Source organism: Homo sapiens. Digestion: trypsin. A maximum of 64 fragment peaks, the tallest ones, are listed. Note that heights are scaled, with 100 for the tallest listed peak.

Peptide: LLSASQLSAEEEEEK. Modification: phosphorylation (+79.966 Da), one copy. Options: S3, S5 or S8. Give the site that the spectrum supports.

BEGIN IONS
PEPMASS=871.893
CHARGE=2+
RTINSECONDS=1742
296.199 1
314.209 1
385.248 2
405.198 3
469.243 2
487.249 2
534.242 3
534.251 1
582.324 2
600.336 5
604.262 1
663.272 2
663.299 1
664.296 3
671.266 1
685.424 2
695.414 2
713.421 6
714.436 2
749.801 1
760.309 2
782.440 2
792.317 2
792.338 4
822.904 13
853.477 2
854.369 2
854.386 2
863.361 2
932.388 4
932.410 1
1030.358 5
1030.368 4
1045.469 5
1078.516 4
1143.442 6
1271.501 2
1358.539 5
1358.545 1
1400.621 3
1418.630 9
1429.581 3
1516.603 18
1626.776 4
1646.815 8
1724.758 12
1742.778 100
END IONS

The ions b7 at 713.421, y8 at 1030.358 and y9 at 1143.442 fit S8 and not S5. b7 at 713.421, y9 at 1143.442 and y11 at 1358.539 can be explained by S8 but not by S3. The modification is on S8: LLSASQLS[Phospho]AEEEEEK.

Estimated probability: 0.99
Fragment ions: {"b3-H2O": 296.199, "b3": 314.209, "b4": 385.248, "y3": 405.198, "y4": 534.242, "b6-H2O": 582.324, "b6": 600.336, "y5": 663.272, "y11-NH3++": 671.266, "a7": 685.424, "b7-H2O": 695.414, "b7": 713.421, "y13-H2O++": 749.801, "b8-H3PO4": 782.440, "y6": 792.317, "prec-H3PO4++": 822.904, "b9-H3PO4": 853.477, "y7": 863.361, "y8-H3PO4": 932.388, "y8": 1030.358, "y9-H3PO4": 1045.469, "y9": 1143.442, "y10": 1271.501, "y11": 1358.539, "y13-H3PO4": 1418.630, "y12": 1429.581, "y13": 1516.603, "prec": 1742.778}